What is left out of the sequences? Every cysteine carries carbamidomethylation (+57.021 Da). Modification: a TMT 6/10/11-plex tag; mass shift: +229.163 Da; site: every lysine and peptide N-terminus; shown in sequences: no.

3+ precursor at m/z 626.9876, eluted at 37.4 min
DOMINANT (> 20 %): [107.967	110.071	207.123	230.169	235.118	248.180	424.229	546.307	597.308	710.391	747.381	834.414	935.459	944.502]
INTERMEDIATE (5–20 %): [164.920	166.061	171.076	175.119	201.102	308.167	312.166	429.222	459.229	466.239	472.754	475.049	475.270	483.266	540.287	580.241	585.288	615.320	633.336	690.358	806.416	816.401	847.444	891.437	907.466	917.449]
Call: SGTASGGSTPHLGGPGPGR (high)
Modifications: only the fixed ones | Chemical formula: C75[13C]4H128N25[15N]O27 | Calculated mass: 1877.9547 Da | Precursor error: -7.3 ppm | Share of listed intensity explained: 78% | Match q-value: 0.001 | Protein: B-cell lymphoma/leukemia 11B (Bcl11b, Q99PV8) | Residues: 758-776 | Protein's organism: Mus musculus
Peak annotations: 175.119 = y1, 483.266 = y5, 540.287 = y6, 597.308 = y7, 710.391 = y8, 847.444 = y9, 424.229 = y9^2, 944.502 = y10, 472.754 = y10^2, 475.270 = b3, 546.307 = b4, 633.336 = b5, 690.358 = b6, 747.381 = b7, 834.414 = b8, 935.459 = b9, 585.288 = b11^2, 312.166 = y3-NH3, 466.239 = y5-NH3, 816.401 = b8-H2O, 917.449 = b9-H2O, 806.416 = a8, 907.466 = a9, 207.123 = internal PH-CO, 235.118 = internal PH, 110.071 = imm(H), 230.169 = cleaved tag

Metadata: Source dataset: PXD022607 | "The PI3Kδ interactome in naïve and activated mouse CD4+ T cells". Origin (species): Mus musculus. Sample conditions: material: CD4+ T cell blasts; extract: streptavidin affinity purification; mixed: p110δ-AviTag vs control pull-down, unstimulated vs TCR-stimulated. Proteins were digested with trypsin. Instrument: Q Exactive Plus, HCD.